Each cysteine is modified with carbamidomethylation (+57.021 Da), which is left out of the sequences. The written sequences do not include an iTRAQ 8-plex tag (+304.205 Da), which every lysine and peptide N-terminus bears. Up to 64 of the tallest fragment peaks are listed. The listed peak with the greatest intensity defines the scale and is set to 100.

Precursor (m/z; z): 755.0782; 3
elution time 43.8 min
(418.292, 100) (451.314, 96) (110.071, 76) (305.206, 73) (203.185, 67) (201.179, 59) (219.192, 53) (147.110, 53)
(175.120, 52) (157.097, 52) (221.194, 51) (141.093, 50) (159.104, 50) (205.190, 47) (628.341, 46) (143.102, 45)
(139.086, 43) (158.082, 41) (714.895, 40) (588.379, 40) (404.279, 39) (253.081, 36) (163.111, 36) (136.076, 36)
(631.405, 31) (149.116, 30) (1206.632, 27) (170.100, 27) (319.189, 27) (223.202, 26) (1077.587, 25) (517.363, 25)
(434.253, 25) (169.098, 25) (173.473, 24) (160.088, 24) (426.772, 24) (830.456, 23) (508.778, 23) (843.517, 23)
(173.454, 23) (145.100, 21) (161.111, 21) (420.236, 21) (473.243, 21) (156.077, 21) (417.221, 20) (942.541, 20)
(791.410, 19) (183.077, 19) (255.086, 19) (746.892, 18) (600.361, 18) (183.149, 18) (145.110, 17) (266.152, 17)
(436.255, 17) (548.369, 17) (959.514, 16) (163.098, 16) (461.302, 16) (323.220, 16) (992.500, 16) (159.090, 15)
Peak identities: 451.31: y1 +K, 588.38: y2 +H, 959.51: y5 +ENQ, 418.29: b1 +L, 517.36: b2 +V, 631.41: b3 +N, 1077.59: b7, 110.07: immonium H
Candidates:
* LVNM[Oxidation]LDAVQENQHK (0.99)
Molecular formula: C83[13C]14H163N27[15N]2O30S
Calculated mass: 2262.2252 Da
Bonds covered: 7 of 13
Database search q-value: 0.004
Precursor neutral mass: 2262.213 Da

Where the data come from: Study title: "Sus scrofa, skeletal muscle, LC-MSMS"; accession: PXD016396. In terms of species, the sample is from Sus scrofa domesticus. The peptides come from proteins digested with trypsin. MS instrument: Orbitrap Fusion | fragmentation: HCD.